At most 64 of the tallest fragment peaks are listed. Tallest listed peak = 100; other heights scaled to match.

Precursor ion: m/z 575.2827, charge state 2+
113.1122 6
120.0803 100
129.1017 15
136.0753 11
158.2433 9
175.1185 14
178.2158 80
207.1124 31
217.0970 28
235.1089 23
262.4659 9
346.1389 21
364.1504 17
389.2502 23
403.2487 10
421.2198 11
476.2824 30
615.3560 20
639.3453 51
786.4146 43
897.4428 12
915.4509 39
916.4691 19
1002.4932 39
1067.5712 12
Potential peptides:
#1 FSEFYSK(+114.04)K (0.95)
Modifications: a diglycine remnant of ubiquitin on K7
Elemental formula: C54H76N12O16
Monoisotopic mass: 1148.5502 Da
Error: +0.5 ppm
Share of listed intensity explained: 72%
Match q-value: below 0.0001
Protein: Ubiquitin-like domain-containing CTD phosphatase 1 (UBLCP1, Q8WVY7)
Protein positions: 239-246
Protein's organism: Homo sapiens
Measured neutral mass: 1148.551 Da
Peaks accounted for: 120.0803 is Imm-F, 639.3453 is y(4), 786.4146 is y(5), 915.4509 is y(6), 1002.4932 is y(7), 207.1124 is a(2), 476.2824 is y(3), 217.0970 is b(2)-H2O, 389.2502 is y(2), 235.1089 is b(2), 346.1389 is b(3)-H2O, 364.1504 is b(3), 129.1017 is y(1)-H2O, 897.4428 is y(6)-H2O, 136.0753 is Imm-Y

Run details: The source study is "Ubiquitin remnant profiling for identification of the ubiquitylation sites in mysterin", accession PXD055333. The sample was sourced from Homo sapiens. Conditions of this sample: strain: HEK293T; material: cells; genotype: mysterin RING finger mutant (H4014N) overexpression; extract: K-ε-GG ubiquitin remnant peptide enrichment. Digestion: trypsin. The peptide ions were fragmented by HCD; the mass spectrometer was Orbitrap Fusion Lumos.